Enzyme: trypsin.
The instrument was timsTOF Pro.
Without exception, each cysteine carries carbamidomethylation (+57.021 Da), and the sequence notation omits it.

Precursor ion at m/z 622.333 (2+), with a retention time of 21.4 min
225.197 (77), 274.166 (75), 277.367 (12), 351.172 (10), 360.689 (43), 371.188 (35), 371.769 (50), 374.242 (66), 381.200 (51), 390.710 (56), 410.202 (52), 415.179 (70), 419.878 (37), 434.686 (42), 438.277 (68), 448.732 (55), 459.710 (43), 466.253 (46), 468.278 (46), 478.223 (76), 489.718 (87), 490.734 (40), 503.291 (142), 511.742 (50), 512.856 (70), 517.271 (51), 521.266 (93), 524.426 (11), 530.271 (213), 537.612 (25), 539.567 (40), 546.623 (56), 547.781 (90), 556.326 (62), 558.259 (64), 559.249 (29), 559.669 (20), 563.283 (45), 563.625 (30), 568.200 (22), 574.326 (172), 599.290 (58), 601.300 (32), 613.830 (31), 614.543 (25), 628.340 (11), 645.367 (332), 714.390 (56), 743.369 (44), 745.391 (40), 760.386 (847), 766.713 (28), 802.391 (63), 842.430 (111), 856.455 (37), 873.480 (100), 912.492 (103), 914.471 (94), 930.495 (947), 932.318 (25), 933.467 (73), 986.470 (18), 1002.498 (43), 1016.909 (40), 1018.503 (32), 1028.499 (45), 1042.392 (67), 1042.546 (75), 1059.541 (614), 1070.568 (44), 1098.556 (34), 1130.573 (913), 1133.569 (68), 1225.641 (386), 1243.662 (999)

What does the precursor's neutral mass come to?
With 1.00728 as the proton mass, (m/z − 1.00728) × 2 = 1242.651 Da.

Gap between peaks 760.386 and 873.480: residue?
The gap equals 113.094 and corresponds to leucine or isoleucine (L/I), which has a residue mass of 113.084.

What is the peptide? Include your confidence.
IAEGLDAAERAK
How sure: 0.99

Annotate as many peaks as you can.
{"y(3)": 374.242, "y(4)": 503.291, "y(5)": 574.326, "y(6)": 645.367, "y(7)": 760.386, "y(8)": 873.480, "y(9)": 930.495, "y(10)": 1059.541, "y(10)^2": 530.271, "y(11)": 1130.573, "b(4)": 371.188, "b(6)": 599.290, "y(5)-H2O": 556.326, "y(6)-NH3": 628.340, "y(7)-NH3": 743.369, "y(8)-NH3": 856.455, "y(9)-H2O": 912.492, "y(10)-H2O^2": 521.266, "precursor-NH3^2": 613.830, "precursor": 1243.662, "internal EGLD": 415.179}

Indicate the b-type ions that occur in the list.
b4 and b6.

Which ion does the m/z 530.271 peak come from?
Peak m/z 530.271 -> y(10)^2: the last 10 residues (EGLDAAERAK), charge 2+.